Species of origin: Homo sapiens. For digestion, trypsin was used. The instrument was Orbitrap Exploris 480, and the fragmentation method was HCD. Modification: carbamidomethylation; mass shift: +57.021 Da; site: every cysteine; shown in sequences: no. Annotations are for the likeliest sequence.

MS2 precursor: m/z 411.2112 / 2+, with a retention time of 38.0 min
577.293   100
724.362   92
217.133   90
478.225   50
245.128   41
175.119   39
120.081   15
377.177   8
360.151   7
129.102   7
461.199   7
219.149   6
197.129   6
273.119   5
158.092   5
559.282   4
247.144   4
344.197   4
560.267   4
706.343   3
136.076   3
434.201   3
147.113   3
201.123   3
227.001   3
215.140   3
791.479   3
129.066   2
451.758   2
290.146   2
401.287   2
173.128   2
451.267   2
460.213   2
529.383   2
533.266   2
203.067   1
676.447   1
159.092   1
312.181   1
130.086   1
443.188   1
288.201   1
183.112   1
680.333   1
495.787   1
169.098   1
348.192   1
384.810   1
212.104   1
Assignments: 175.119 -> y1 +R; 290.146 -> y2 +D; 377.177 -> y3 +S; 478.225 -> y4 +T; 577.293 -> y5 +V; 724.362 -> y6 +F; 245.128 -> b2 +PF; 344.197 -> b3 +V; 158.092 -> y1-NH3; 273.119 -> y2-NH3; 360.151 -> y3-NH3; 460.213 -> y4-H2O; 461.199 -> y4-NH3; 559.282 -> y5-H2O; 560.267 -> y5-NH3; 217.133 -> a2; 173.128 -> int. VT-CO; 183.112 -> int. VT-H2O; 201.123 -> int. VT; 203.067 -> int. SD; 219.149 -> int. FV-CO; 247.144 -> int. FV; 348.192 -> int. FVT; 120.081 -> immonium F
Candidate peptides:
#1 PFVTSDR (confident)
Elemental formula: C36H56N10O12
Monoisotopic mass: 820.4079 Da
Mass error: -0.1 ppm
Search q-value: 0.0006
Residues the ladder does not order: none